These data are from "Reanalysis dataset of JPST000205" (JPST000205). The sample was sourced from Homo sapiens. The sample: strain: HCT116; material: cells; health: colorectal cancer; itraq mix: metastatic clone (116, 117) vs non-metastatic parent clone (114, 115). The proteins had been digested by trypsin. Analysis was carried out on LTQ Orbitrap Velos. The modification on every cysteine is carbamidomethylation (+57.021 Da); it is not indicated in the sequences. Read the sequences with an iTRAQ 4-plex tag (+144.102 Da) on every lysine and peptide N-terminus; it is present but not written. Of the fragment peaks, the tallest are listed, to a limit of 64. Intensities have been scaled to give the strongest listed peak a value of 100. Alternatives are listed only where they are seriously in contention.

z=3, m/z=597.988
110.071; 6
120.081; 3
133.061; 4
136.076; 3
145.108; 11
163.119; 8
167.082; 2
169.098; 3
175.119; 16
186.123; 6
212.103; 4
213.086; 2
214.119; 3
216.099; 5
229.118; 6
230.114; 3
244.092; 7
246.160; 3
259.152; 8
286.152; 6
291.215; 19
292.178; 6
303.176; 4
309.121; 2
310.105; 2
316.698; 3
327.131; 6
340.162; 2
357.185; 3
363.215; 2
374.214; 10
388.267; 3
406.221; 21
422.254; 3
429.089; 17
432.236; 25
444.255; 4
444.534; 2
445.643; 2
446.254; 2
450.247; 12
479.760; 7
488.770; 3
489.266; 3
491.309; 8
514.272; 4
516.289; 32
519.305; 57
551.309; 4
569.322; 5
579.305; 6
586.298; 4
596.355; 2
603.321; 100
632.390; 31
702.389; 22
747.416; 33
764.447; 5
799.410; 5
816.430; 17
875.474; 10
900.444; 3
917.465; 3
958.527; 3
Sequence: NFILDQTNVSAAAQR, 99%
Modified residues: only the fixed ones; Molecular formula: C74[13C]3H126N23[15N]O25; Bond coverage: 13 of 14; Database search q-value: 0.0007; Taxon: Homo sapiens; Stretches of unproven order: none
Annotation: 120.081 -> immonium F, 145.108 -> cleaved tag, 175.119 -> y1, 186.123 -> internal NV-CO, 212.103 -> internal QT-H2O, 214.119 -> internal NV, 216.099 -> internal TN, 229.118 -> internal LD, 230.114 -> internal QT, 244.092 -> internal DQ, 259.152 -> b1, 286.152 -> y2-NH3, 303.176 -> y2, 357.185 -> y3-NH3, 374.214 -> y3, 406.221 -> b2, 489.266 -> internal FILD, 491.309 -> a3, 514.272 -> y10-H2O^2, 516.289 -> y5, 519.305 -> b3, 586.298 -> y6-NH3, 603.321 -> y6, 632.390 -> b4, 702.389 -> y7, 747.416 -> b5, 799.410 -> y8-NH3, 816.430 -> y8, 875.474 -> b6